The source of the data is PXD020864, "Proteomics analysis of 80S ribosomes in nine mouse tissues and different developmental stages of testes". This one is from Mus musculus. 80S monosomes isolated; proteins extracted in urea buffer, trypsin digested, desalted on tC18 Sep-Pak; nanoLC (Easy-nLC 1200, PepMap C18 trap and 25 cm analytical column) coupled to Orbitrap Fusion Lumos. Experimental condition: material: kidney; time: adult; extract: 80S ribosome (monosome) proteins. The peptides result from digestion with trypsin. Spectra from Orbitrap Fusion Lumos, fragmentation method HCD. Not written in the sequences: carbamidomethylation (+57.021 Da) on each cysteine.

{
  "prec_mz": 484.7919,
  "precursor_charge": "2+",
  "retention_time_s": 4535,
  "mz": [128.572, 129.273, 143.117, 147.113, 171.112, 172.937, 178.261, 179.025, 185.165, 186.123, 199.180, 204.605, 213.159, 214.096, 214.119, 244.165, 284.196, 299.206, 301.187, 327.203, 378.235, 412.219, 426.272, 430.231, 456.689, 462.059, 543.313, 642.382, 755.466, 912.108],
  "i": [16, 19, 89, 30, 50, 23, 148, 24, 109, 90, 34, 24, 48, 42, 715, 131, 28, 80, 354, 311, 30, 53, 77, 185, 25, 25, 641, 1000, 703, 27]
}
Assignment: [Carbamyl]-GLLVLEGPK (0.85)
Mods: carbamylation on the N-terminus
Elemental formula: C44H77N11O13
Error: -1.0 ppm
Intensity explained: 89%
Bonds covered: 7 of 8
Protein: Cytochrome P450 4B1 (Cyp4b1, Q64462)
Position in protein: 125-133
Protein's organism: Mus musculus
Measured neutral mass: 967.569 Da
Interpreted peaks: y_1 = 147.113; LV-CO internal = 185.165; a_2 = 186.123; LV internal = 213.159; b_2 = 214.119; y_2 = 244.165; a_3 = 299.206; y_3 = 301.187; b_3 = 327.203; y_7^2 = 378.235; y_4-H2O = 412.219; b_4 = 426.272; y_4 = 430.231; y_5 = 543.313; y_6 = 642.382; y_7 = 755.466